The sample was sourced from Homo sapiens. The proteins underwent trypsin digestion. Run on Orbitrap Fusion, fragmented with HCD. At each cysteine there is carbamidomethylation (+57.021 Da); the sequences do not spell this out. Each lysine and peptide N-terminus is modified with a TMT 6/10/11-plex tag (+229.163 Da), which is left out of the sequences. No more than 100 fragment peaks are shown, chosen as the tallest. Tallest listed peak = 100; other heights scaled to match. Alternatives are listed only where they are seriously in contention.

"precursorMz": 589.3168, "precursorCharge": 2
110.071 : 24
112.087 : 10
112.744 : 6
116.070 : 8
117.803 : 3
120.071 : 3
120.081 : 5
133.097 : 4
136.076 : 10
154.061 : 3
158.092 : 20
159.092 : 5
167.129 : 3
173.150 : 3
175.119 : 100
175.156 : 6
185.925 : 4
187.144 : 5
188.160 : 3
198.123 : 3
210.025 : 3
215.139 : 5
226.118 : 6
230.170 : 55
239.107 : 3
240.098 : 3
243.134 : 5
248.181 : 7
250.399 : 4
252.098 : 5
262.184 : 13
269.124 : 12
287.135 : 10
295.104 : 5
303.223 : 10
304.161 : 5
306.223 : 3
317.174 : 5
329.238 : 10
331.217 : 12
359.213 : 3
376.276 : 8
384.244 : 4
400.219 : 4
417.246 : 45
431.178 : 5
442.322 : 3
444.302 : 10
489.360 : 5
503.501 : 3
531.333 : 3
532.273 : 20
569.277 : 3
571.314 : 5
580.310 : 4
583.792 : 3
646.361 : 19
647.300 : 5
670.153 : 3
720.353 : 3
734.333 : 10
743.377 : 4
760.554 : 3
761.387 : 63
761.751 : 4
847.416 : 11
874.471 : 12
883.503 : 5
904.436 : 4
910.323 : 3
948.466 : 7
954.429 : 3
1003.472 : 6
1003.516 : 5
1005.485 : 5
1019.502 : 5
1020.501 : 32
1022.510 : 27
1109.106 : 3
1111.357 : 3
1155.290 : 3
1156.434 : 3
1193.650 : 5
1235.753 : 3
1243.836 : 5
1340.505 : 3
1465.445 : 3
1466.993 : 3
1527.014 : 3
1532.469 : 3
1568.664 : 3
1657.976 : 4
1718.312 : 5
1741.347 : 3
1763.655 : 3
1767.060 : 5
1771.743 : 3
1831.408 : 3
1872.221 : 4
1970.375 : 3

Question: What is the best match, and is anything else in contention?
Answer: TLSDDLER
Confidence: 0.99
Could also be: none close

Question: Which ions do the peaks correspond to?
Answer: 112.087 = R-NH3 immonium, 158.092 = y1-NH3, 175.119 = y1, 215.139 = internal-LE-CO, 230.170 = intact tag, 243.134 = internal-LE, 287.135 = y2-NH3, 303.223 = a1, 304.161 = y2, 331.217 = b1, 400.219 = y3-NH3, 417.246 = y3, 431.178 = internal-LSDD, 444.302 = b2, 531.333 = b3, 532.273 = y4, 580.310 = precursor-H2O++, 646.361 = b4, 647.300 = y5, 734.333 = y6, 743.377 = b5-H2O, 761.387 = b5, 847.416 = y7, 874.471 = b6, 1003.516 = b7

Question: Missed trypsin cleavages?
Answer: None.

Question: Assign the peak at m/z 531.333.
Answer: m/z 531.333 = b3; the first 3 residues (TLS), charge 1+.

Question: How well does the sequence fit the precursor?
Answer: A theoretical m/z of 589.3167 puts the error at +0.1 ppm.